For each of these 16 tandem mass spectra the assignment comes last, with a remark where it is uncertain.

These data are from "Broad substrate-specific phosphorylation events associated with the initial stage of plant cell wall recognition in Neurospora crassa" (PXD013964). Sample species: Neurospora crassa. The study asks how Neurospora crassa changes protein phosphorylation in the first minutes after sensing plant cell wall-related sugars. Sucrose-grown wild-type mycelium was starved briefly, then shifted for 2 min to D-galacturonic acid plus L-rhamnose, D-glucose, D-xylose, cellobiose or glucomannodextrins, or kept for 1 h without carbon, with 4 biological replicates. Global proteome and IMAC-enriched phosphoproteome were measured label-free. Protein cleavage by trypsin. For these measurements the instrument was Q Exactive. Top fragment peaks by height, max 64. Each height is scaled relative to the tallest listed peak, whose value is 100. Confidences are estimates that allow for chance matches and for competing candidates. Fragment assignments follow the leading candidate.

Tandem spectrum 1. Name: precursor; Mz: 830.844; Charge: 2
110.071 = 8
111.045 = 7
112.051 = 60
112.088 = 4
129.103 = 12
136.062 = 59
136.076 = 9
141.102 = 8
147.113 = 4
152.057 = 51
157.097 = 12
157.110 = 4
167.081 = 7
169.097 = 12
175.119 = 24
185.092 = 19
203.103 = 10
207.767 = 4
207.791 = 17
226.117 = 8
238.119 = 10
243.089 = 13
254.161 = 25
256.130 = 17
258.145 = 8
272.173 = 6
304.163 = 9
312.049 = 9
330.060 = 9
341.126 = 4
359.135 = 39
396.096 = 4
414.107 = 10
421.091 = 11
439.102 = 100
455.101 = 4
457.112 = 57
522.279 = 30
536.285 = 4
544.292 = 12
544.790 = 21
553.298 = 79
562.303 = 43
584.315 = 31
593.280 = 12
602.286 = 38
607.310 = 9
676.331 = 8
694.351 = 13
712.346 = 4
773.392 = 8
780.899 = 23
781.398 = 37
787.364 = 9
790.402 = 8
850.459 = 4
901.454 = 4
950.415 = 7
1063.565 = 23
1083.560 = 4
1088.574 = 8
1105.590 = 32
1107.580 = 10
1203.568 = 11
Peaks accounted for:
y1: 147.113
y5: 607.310
b2: 185.092
b3: 256.130
y1-H2O: 129.103
y2-H2O: 258.145
y6-H3PO4: 676.331
y8-H3PO4: 901.454
b2-H2O: 167.081
b3-H2O: 238.119
a2: 157.097
Y immonium: 136.076
Candidates: {"SPAYENPQS[Phospho]PAYEK": "70%", "SPAY[Phospho]ENPQSPAYEK": "10%", "S[Phospho]PAYENPQSPAYEK": "5%"}
Organism: Neurospora crassa
Measured neutral mass: 1659.673 Da

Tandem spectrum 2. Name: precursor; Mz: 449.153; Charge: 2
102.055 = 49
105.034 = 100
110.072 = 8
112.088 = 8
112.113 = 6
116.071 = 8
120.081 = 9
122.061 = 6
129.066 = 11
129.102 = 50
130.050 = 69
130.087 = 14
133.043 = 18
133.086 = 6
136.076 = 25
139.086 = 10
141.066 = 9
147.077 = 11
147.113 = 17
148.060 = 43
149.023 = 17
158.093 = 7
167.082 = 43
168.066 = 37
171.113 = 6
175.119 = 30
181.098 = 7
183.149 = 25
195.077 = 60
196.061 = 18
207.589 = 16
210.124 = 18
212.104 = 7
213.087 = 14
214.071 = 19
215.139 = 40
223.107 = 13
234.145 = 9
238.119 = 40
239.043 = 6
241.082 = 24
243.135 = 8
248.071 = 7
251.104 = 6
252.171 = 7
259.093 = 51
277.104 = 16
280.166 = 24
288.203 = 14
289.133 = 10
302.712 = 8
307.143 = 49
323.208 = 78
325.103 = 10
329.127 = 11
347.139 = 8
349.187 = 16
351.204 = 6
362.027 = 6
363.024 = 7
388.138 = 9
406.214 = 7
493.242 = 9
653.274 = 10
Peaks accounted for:
y1: 147.113
y2: 234.145
y1-H2O: 129.102
y1-NH3: 130.087
Candidates: {"T[Phospho]VDT[Phospho]SSK": "55%", "TVDT[Phospho]S[Phospho]SK": "20%", "T[Phospho]VDTS[Phospho]SK": "15%"}
Organism: Neurospora crassa
Measured neutral mass: 896.291 Da

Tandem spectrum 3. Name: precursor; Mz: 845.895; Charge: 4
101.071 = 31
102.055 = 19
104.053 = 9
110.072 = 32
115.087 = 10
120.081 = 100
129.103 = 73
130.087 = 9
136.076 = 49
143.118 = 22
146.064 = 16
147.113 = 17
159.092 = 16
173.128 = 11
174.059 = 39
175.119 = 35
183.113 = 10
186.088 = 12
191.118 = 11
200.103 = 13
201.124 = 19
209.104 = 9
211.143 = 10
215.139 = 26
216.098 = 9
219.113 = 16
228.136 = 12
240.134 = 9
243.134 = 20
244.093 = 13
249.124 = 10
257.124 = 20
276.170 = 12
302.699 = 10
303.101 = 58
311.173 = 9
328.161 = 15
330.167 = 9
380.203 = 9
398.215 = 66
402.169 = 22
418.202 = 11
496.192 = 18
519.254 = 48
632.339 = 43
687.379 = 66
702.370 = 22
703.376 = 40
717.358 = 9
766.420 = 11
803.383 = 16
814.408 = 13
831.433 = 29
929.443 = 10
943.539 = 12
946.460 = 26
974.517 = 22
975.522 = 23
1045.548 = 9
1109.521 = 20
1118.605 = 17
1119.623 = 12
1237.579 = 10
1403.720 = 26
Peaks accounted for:
y1: 175.119
y3: 418.202
y4: 519.254
y5: 632.339
y6: 703.376
y7: 831.433
y8: 946.460
y9: 1109.521
y10: 1237.579
b4: 496.192
b7: 803.383
b16++: 929.443
y7-NH3: 814.408
b4-H3PO4: 398.215
AN internal: 186.088
AQ internal: 200.103
AH internal: 209.104
PL internal: 211.143
IT internal: 215.139
TN internal: 216.098
DQ internal: 244.093
FT internal: 249.124
Q immonium: 101.071
E immonium: 102.055
H immonium: 110.072
F immonium: 120.081
Y immonium: 136.076
W immonium: 159.092
Candidates: {"ARTS[Phospho]PPLLANWAHFTNNTAQYDQAITNER": "75%", "ART[Phospho]SPPLLANWAHFTNNTAQYDQAITNER": "10%"}
Organism: Neurospora crassa
Measured neutral mass: 3379.551 Da

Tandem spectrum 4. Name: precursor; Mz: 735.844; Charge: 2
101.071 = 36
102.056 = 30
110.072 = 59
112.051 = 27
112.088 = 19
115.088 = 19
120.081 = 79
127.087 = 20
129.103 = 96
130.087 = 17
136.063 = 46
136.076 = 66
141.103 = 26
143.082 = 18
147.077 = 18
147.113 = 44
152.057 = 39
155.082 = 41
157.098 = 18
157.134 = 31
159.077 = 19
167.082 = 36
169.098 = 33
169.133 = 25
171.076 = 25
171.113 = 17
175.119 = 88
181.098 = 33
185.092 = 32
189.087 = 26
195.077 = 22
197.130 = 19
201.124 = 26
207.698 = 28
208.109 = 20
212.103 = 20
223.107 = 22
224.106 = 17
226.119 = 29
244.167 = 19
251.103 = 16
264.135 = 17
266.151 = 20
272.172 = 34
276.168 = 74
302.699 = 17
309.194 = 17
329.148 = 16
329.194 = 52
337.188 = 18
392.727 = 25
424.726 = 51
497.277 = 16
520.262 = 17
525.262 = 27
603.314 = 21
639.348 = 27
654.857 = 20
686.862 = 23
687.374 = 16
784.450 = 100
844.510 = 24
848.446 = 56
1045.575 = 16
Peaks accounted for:
y1: 175.119
y3: 329.194
y7: 848.446
y7++: 424.726
b2: 189.087
y7-CH4SO: 784.450
y7-CH4SO++: 392.727
b2-H2O: 171.076
b4-H3PO4: 329.148
b6-H3PO4: 525.262
precursor-H3PO4++: 686.862
PM[Oxidation]FK internal: 520.262
R-NH3 immonium: 112.088
F immonium: 120.081
Candidates: {"STAS[Phospho]PVPM[Oxidation]FKPGR": "85%"}
Monoisotopic mass: 1469.6738 Da
Organism: Neurospora crassa
Measured neutral mass: 1469.673 Da

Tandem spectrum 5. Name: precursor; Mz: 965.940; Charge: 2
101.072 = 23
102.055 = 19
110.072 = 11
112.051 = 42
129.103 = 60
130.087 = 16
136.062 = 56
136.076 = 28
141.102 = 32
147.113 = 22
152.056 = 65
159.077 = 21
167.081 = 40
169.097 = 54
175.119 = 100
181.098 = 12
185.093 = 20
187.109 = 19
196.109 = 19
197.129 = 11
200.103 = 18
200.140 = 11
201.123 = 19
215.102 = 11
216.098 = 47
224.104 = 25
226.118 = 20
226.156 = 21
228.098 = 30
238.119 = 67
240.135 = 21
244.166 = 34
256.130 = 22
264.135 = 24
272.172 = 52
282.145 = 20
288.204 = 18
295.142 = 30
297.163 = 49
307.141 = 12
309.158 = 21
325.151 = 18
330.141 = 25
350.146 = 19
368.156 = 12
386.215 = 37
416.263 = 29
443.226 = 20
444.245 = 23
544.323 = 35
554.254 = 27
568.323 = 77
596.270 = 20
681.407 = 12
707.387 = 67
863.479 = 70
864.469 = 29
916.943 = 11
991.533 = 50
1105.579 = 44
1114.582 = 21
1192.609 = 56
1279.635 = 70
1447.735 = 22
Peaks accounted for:
y1: 175.119
y2: 288.204
y3: 416.263
y4: 544.323
y5: 707.387
y7: 863.479
y9: 991.533
y10: 1105.579
y11: 1192.609
y12: 1279.635
y14: 1447.735
b2: 159.077
b7-H3PO4: 554.254
precursor-H3PO4++: 916.943
PAS-H2O internal: 238.119
PAS internal: 256.130
SNGA internal: 330.141
Q immonium: 101.072
Y immonium: 136.076
Candidates: {"ASTGS[Phospho]PASSNGAGVYQQLR": "80%", "AST[Phospho]GSPASSNGAGVYQQLR": "15%"}
Organism: Neurospora crassa
Measured neutral mass: 1929.865 Da

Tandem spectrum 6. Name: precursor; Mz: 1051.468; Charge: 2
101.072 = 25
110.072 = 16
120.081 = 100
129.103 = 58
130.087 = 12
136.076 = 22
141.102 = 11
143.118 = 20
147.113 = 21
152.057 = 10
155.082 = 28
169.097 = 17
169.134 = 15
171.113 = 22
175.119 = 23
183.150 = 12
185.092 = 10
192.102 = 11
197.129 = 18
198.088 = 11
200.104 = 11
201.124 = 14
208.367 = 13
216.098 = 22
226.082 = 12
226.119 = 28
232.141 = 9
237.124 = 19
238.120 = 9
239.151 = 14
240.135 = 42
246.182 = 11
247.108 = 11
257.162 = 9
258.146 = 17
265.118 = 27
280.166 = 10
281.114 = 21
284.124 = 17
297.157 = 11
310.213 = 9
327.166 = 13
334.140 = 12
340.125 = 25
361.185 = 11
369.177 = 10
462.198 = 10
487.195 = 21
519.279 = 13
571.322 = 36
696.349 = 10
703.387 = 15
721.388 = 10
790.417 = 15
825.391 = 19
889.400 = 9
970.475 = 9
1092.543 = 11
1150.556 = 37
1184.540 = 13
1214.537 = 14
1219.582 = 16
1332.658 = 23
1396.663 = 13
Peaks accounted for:
y1: 175.119
y2: 232.141
y10: 1214.537
b2: 265.118
b6: 721.388
y6-CH4SO: 696.349
y7-CH4SO: 825.391
y10-CH4SO: 1150.556
y12-H3PO4: 1396.663
b2-H2O: 247.108
b3-H2O: 334.140
b4-H2O: 462.198
b7-H3PO4: 790.417
a2: 237.124
Q immonium: 101.072
F immonium: 120.081
Y immonium: 136.076
Candidates: {"YTSQKLS[Phospho]PLDEYFAM[Oxidation]GR": "90%"}
Monoisotopic mass: 2100.9228 Da
Organism: Neurospora crassa
Measured neutral mass: 2100.921 Da

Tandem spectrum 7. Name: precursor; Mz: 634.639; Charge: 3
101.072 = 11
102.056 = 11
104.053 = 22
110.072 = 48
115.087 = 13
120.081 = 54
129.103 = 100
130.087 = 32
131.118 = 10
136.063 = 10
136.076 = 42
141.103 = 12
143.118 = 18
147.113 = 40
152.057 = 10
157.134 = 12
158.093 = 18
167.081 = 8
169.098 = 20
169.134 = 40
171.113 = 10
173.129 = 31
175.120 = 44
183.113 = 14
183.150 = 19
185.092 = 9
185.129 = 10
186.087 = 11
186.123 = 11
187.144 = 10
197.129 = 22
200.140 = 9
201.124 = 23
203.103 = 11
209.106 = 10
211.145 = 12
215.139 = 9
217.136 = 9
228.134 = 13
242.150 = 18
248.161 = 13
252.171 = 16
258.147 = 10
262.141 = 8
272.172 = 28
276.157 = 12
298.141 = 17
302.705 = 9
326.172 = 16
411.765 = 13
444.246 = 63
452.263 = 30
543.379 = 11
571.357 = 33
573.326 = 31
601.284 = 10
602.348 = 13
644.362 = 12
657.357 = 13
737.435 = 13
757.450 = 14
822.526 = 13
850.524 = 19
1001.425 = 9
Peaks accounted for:
y1: 147.113
y2: 276.157
y4: 444.246
y6: 657.357
b2: 203.103
b10: 1001.425
y1-H2O: 129.103
y1-NH3: 130.087
y2-H2O: 258.147
b2-H2O: 185.092
PAE internal: 298.141
E immonium: 102.056
M immonium: 104.053
H immonium: 110.072
F immonium: 120.081
Candidates: {"TTFAHAAEDGMLNVPAEK": "90%"}
Monoisotopic mass: 1900.8989 Da
Organism: Neurospora crassa
Measured neutral mass: 1900.895 Da

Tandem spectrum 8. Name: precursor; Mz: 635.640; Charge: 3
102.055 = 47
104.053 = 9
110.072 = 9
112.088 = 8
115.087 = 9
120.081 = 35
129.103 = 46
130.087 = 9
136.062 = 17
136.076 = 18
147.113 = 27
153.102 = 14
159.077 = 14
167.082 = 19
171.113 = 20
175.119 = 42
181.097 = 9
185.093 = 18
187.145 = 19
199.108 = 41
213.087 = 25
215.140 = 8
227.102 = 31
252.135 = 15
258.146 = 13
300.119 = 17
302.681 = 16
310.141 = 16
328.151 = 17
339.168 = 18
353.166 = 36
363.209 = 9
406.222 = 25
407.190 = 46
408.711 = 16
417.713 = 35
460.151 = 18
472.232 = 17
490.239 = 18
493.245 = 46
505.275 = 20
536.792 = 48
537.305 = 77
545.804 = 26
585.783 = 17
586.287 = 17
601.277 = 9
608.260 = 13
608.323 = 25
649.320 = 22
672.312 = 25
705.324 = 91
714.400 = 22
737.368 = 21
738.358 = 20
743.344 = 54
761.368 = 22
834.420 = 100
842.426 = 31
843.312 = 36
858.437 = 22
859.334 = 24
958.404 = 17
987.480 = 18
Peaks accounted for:
y1: 147.113
y6: 608.323
y7: 737.368
y8: 834.420
y8++: 417.713
b8: 859.334
b9: 958.404
y1-H2O: 129.103
y1-NH3: 130.087
y8-H2O++: 408.711
b5-H3PO4: 490.239
b6-H3PO4++: 310.141
PET internal: 328.151
E immonium: 102.055
H immonium: 110.072
Candidates: {"SS[Phospho]PHVEAAVIPETTSTAK": "65%", "S[Phospho]SPHVEAAVIPETTSTAK": "35%"}
Organism: Neurospora crassa
Measured neutral mass: 1903.898 Da

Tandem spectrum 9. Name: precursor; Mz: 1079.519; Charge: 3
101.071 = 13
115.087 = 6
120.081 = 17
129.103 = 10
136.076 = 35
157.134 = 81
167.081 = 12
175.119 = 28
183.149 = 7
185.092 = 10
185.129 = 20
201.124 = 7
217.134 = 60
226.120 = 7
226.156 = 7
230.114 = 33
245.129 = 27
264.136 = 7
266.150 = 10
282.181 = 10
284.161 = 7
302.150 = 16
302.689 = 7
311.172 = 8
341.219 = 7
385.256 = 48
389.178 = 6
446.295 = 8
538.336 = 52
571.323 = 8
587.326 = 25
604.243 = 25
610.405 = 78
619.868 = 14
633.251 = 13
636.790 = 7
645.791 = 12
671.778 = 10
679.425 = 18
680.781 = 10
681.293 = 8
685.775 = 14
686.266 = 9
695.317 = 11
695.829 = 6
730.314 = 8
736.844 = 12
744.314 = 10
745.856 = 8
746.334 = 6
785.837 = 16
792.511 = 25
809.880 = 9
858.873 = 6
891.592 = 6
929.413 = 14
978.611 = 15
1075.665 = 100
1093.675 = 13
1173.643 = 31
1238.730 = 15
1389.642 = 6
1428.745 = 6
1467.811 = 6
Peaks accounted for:
y1: 175.119
y3: 385.256
y5: 610.405
y10: 1173.643
y10++: 587.326
b2: 185.129
b3: 282.181
y6-H3PO4: 679.425
y7-H3PO4: 792.511
y8-H3PO4++: 446.295
y9-H3PO4: 978.611
y10-H3PO4: 1075.665
y10-H3PO4++: 538.336
y11-H3PO4: 1238.730
y11-H3PO4++: 619.868
a2: 157.134
PS-H2O internal: 167.081
PS internal: 185.092
VT internal: 201.124
PF-CO internal: 217.134
PK internal: 226.156
TQ internal: 230.114
PF internal: 245.129
PSV-H2O internal: 266.150
PSV internal: 284.161
PFG internal: 302.150
PFGSED internal: 633.251
Q immonium: 101.071
F immonium: 120.081
Y immonium: 136.076
Candidates: {"ALPFGSEDARS[Phospho]PTYVTQYPSVLS[Phospho]PKPLR": "45%", "ALPFGS[Phospho]EDARSPTYVTQYPSVLS[Phospho]PKPLR": "30%", "ALPFGSEDARSPT[Phospho]YVTQYPSVLS[Phospho]PKPLR": "5%"}
Organism: Neurospora crassa
Measured neutral mass: 3235.535 Da

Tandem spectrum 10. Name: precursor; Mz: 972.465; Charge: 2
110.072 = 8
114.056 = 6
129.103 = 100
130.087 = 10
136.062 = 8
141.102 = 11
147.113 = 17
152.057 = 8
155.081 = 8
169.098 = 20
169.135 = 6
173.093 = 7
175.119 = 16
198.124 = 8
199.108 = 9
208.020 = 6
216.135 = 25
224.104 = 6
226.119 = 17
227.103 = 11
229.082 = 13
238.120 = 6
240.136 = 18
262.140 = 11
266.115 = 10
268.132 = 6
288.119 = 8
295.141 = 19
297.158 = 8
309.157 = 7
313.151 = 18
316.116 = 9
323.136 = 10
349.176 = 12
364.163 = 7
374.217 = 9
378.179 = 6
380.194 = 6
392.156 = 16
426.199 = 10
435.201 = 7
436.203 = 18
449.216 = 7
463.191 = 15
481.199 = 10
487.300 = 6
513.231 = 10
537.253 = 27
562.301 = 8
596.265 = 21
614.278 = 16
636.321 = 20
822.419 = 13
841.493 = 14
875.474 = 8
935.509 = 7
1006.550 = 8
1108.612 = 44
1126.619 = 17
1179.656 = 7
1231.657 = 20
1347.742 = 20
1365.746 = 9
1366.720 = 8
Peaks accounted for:
y1: 175.119
y3: 374.217
y4: 487.300
y8: 841.493
b7: 596.265
y11-H3PO4: 1108.612
y12-H3PO4: 1179.656
y14-H3PO4: 1347.742
b3-H2O: 266.115
b4-H2O: 323.136
b6-H2O: 481.199
Candidates: {"EGPGSAPAAPST[Phospho]PASVIAQR": "55%", "EGPGSAPAAPS[Phospho]TPASVIAQR": "30%"}
Organism: Neurospora crassa
Measured neutral mass: 1942.915 Da

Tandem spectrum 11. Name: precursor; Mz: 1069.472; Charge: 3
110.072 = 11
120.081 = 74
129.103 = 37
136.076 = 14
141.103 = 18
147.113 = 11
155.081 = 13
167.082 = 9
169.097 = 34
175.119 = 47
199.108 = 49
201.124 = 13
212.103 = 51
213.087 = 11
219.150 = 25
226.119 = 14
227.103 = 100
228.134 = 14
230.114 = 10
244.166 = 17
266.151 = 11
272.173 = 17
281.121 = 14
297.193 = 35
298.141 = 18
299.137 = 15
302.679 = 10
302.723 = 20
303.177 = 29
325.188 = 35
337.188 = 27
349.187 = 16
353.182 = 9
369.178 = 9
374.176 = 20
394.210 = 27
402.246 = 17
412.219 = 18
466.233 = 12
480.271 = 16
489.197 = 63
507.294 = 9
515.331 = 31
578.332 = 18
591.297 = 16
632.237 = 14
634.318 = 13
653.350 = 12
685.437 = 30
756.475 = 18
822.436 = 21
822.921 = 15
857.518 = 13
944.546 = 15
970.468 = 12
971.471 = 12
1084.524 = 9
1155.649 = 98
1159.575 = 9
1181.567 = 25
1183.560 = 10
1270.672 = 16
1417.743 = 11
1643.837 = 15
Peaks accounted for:
y1: 175.119
y2: 303.177
y3: 402.246
y4: 515.331
y6: 685.437
y7: 756.475
y8: 857.518
y9: 944.546
y11: 1155.649
y11++: 578.332
y12: 1270.672
y13: 1417.743
y15: 1643.837
b2: 230.114
b2-H2O: 212.103
b2-NH3: 213.087
PNS internal: 299.137
PEFD internal: 489.197
F immonium: 120.081
Candidates: {"QTT[Phospho]MM[Oxidation]SNASDDTAIPEFDPNSTAGILVQR": "35%", "QTT[Phospho]M[Oxidation]MSNASDDTAIPEFDPNSTAGILVQR": "25%", "QTTM[Oxidation]MS[Phospho]NASDDTAIPEFDPNSTAGILVQR": "20%", "QTTM[Oxidation]MSNAS[Phospho]DDTAIPEFDPNSTAGILVQR": "5%"}
Organism: Neurospora crassa
Measured neutral mass: 3205.394 Da

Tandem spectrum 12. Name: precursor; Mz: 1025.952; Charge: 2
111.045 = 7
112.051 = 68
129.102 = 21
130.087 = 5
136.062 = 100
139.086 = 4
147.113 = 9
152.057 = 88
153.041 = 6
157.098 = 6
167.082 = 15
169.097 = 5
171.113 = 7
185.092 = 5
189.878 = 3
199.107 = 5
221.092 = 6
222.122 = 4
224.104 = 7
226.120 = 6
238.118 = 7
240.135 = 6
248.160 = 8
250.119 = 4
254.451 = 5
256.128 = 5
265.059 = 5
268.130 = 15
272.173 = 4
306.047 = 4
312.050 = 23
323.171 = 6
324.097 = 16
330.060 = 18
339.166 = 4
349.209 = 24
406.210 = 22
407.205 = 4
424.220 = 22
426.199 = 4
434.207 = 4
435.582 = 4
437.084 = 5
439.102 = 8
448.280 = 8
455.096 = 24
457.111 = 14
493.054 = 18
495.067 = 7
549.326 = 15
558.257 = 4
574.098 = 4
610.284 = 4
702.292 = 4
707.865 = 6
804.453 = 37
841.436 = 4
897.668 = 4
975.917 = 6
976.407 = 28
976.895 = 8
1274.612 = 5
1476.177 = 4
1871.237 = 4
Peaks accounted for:
y1: 147.113
y2: 248.160
y3: 349.209
y4: 448.280
y5: 549.326
y8: 804.453
y12: 1274.612
b2: 157.098
b3: 324.097
y1-NH3: 130.087
b2-H2O: 139.086
b3-H3PO4: 226.120
b4-H3PO4: 323.171
b5-H3PO4: 424.220
a2: 129.102
PSA-H2O internal: 238.118
PSA internal: 256.128
Candidates: {"GVS[Phospho]PTPSATSTT[Phospho]PSATVTTK": "45%", "GVS[Phospho]PTPSATS[Phospho]TTPSATVTTK": "15%", "GVS[Phospho]PTPSATST[Phospho]TPSATVTTK": "15%", "GVS[Phospho]PTPSAT[Phospho]STTPSATVTTK": "10%"}
Organism: Neurospora crassa
Measured neutral mass: 2049.889 Da

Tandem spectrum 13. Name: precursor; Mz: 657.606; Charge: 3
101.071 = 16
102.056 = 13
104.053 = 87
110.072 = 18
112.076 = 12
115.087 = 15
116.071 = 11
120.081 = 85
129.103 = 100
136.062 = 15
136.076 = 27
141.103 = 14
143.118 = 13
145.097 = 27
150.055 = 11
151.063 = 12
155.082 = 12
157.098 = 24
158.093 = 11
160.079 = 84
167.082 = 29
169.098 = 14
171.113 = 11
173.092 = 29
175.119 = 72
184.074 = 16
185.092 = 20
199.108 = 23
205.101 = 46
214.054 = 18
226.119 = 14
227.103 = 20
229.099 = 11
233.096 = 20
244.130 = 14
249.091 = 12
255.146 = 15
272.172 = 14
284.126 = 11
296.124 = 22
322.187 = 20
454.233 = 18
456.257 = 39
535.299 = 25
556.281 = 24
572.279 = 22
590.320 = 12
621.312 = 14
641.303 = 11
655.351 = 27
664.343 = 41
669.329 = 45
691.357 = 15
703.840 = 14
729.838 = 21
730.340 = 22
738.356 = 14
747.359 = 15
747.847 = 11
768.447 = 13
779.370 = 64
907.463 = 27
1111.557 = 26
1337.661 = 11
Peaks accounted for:
y1: 175.119
y2: 322.187
y4: 535.299
y5: 664.343
y6: 779.370
y7: 907.463
y7++: 454.233
y9: 1111.557
y9++: 556.281
y11: 1337.661
y11++: 669.329
b2: 233.096
y1-NH3: 158.093
y12-H3PO4++: 703.840
y13-H3PO4++: 747.359
a2: 205.101
PE-CO internal: 199.108
PE internal: 227.103
KD internal: 244.130
TM[Oxidation] internal: 249.091
PEG internal: 284.126
E immonium: 102.056
M immonium: 104.053
F immonium: 120.081
Candidates: {"MTM[Oxidation]SS[Phospho]PEGFKDENVFR": "95%"}
Monoisotopic mass: 1969.7951 Da
Organism: Neurospora crassa
Measured neutral mass: 1969.796 Da

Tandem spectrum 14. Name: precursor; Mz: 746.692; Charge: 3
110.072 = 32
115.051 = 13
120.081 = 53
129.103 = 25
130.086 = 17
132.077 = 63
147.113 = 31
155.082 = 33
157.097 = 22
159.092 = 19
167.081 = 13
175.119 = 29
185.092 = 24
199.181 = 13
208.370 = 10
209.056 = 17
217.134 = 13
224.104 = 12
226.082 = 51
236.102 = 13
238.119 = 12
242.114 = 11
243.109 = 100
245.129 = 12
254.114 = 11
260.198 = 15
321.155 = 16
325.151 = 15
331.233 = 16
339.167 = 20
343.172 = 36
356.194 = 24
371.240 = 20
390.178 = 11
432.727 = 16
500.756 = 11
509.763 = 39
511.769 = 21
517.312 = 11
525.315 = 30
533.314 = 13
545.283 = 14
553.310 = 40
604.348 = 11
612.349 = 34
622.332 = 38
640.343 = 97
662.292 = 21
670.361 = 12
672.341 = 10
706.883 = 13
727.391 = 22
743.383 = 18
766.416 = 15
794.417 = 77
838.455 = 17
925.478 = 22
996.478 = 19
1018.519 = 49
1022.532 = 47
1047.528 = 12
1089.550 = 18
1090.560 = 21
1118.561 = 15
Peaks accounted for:
y1: 147.113
y2: 260.198
y3: 331.233
y4: 517.312
y5: 604.348
y7: 838.455
y8: 925.478
y9: 1022.532
y9++: 511.769
b3: 343.172
b5: 553.310
b6: 640.343
b8: 794.417
y1-H2O: 129.103
y1-NH3: 130.086
b6-H2O: 622.332
b11-H3PO4: 1047.528
b12-H3PO4: 1118.561
a5: 525.315
a6: 612.349
SPG-H2O internal: 224.104
SPG internal: 242.114
SPGP internal: 339.167
F immonium: 120.081
W immonium: 159.092
Candidates: {"RGEPISPGPS[Phospho]SAPSSFSWAIK": "65%", "RGEPISPGPSS[Phospho]APSSFSWAIK": "30%"}
Organism: Neurospora crassa
Measured neutral mass: 2237.054 Da

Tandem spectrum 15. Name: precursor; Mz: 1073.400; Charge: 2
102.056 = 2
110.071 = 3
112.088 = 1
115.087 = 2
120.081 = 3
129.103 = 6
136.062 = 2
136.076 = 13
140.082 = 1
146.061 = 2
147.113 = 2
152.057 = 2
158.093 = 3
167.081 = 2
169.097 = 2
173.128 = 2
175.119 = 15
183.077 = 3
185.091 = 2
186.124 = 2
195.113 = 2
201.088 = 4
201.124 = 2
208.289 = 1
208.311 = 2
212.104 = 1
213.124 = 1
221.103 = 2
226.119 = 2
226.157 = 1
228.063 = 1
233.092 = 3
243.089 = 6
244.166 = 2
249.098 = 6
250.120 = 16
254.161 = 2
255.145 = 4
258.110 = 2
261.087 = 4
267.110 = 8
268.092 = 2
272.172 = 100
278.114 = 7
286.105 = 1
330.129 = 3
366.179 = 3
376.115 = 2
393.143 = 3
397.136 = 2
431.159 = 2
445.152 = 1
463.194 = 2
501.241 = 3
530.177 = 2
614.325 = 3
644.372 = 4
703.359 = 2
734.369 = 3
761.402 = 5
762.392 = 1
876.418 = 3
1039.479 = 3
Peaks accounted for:
y1: 175.119
y2: 272.172
y4: 501.241
y5: 614.325
y6: 761.402
y7: 876.418
y8: 1039.479
b2: 278.114
b3: 393.143
y1-NH3: 158.093
y2-H2O: 254.161
y2-NH3: 255.145
b2-NH3: 261.087
b3-NH3: 376.115
a2: 250.120
E immonium: 102.056
R-NH3 immonium: 112.088
F immonium: 120.081
Y immonium: 136.076
Candidates: {"NYDSTEDS[Phospho]DYDFINDPR": "60%", "NYDS[Phospho]TEDSDYDFINDPR": "20%", "NYDST[Phospho]EDSDYDFINDPR": "20%"}
Organism: Neurospora crassa
Measured neutral mass: 2144.785 Da

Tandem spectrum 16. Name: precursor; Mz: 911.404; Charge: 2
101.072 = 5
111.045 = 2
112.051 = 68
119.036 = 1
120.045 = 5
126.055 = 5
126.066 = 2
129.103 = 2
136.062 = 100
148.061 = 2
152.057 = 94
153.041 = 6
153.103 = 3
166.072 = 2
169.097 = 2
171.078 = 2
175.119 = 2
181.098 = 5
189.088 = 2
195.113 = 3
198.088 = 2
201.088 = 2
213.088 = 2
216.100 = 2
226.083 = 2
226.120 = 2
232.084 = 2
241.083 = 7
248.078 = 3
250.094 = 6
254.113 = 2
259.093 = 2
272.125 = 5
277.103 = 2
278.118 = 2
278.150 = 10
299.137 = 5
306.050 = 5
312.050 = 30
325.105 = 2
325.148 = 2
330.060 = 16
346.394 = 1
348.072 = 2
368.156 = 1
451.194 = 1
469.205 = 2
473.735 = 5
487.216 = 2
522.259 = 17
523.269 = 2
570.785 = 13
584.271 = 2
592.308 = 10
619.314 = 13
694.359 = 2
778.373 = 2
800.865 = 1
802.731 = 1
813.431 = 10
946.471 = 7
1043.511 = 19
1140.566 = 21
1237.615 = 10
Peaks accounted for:
y1: 175.119
y6: 592.308
y8: 778.373
y10: 946.471
y10++: 473.735
y11: 1043.511
y11++: 522.259
y12: 1140.566
y12++: 570.785
y13: 1237.615
y13++: 619.314
b2: 189.088
b2-H2O: 171.078
b3-H2O: 272.125
b5-H3PO4: 487.216
b6-H3PO4: 584.271
GAS-H2O internal: 198.088
GAS internal: 216.100
Candidates: {"TSTNT[Phospho]PPPPAADTGASTR": "80%", "TST[Phospho]NTPPPPAADTGASTR": "5%"}
Organism: Neurospora crassa
Measured neutral mass: 1820.793 Da